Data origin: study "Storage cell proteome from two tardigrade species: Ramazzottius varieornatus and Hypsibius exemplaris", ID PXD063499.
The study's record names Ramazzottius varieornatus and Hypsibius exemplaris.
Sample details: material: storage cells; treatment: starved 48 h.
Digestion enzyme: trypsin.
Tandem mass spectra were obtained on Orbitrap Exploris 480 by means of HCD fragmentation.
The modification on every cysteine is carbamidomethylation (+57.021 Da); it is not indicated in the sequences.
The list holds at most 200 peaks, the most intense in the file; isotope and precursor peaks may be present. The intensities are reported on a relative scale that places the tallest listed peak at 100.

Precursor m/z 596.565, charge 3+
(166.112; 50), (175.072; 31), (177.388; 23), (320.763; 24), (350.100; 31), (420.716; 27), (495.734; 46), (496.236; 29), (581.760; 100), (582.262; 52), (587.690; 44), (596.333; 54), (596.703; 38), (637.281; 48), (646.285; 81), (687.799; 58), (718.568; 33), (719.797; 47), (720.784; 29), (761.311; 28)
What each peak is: [(166.11, "y2++"), (495.73, "y8++"), (581.76, "y10++"), (646.29, "y11++"), (719.80, "y12++"), (350.10, "b3+"), (637.28, "y11-H2O++"), (687.80, "y12-CH4SO++"), (175.07, "a2+"), (496.24, "y8++ isotope"), (582.26, "y10++ isotope")]
Peptide call: SDM[Oxidation]M[Oxidation]EGDEEGQTDRR, probability 0.90
Modified residues: oxidation on M3 and oxidation on M4
Formula: C65H106N22O33S2
Theoretical neutral mass: 1786.6734 Da
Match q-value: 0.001
Measured neutral mass: 1786.673 Da